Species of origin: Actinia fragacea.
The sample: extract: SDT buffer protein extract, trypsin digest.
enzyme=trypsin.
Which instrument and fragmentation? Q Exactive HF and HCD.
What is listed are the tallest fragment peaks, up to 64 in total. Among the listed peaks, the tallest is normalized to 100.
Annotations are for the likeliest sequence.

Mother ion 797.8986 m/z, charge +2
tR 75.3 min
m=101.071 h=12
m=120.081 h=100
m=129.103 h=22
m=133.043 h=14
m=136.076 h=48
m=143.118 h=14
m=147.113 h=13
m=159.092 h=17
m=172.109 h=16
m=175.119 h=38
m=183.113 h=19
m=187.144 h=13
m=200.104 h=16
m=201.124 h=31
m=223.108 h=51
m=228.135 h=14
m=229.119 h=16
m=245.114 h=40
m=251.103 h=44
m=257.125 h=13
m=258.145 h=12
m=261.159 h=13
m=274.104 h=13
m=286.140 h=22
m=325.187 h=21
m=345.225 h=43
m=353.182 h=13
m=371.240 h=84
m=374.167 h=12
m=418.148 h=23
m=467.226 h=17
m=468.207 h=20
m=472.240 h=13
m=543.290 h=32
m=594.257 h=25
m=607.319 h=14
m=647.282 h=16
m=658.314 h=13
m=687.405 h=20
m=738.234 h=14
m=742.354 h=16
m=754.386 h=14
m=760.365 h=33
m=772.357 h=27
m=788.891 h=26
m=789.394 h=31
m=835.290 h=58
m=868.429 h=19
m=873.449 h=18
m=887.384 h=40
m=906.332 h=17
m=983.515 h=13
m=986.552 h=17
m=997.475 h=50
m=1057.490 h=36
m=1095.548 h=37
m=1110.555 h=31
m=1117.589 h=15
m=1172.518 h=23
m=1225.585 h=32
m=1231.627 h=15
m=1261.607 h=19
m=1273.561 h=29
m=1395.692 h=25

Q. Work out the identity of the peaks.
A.
- 175.119: y1 +R
- 345.225: y3 +GI
- 607.319: y5 +FD
- 754.386: y6 +F
- 868.429: y7 +N
- 997.475: y8 +E
- 1110.555: y9 +I
- 1225.585: y10 +D
- 1395.692: y12 +GL
- 200.104: b2 +QA
- 257.125: b3 +G
- 353.182: b4-NH3
- 467.226: b5-H2O
- 468.207: b5-NH3
- 101.071: a1
- 172.109: a2
- 788.891: precursor-H2O^2
- 286.140: internal GLD
- 120.081: F immonium
- 789.394: precursor-H2O^2 isotope

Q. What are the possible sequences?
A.
1. QAGLDIENFFDGIR, probability 0.99